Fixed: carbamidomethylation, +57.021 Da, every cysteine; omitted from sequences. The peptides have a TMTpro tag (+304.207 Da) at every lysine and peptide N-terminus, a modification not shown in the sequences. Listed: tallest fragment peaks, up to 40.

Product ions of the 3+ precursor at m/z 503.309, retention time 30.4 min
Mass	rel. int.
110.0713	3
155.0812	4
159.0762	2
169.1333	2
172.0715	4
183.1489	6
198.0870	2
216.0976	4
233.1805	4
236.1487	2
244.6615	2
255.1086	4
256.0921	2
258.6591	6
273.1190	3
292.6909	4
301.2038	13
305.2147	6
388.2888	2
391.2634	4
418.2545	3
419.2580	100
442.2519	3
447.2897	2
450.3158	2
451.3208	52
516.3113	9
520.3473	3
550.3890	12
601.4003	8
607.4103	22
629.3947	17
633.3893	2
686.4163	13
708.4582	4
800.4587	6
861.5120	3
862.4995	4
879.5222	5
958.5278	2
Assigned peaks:
m/z 159.0762: internal-TG
m/z 172.0715: internal-GN
m/z 198.0870: internal-NT-H2O
m/z 216.0976: internal-NT
m/z 255.1086: internal-GNT-H2O
m/z 273.1190: internal-GNT
m/z 305.2147: whole tag
m/z 391.2634: a1
m/z 419.2580: b1
m/z 451.3208: y1
m/z 516.3113: b2
m/z 550.3890: y2
m/z 601.4003: a3
m/z 607.4103: y3
m/z 629.3947: b3
m/z 686.4163: b4
m/z 708.4582: y4
m/z 800.4587: b5
m/z 861.5120: y6-H2O
m/z 862.4995: y6-NH3
m/z 879.5222: y6
m/z 958.5278: b7
Best candidate: NPIGNTGVK
Certainty: near certain
Other candidates: n/a
Calculated mass: 1506.9015 Da
Bonds covered: 8 of 8
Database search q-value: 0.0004
Neutral mass: 1506.905 Da

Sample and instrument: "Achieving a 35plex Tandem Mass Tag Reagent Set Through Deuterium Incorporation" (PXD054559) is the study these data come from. Organism(s): Homo sapiens. Conditions of this sample: material: cells. Protease used: trypsin. Spectra were acquired by HCD fragmentation.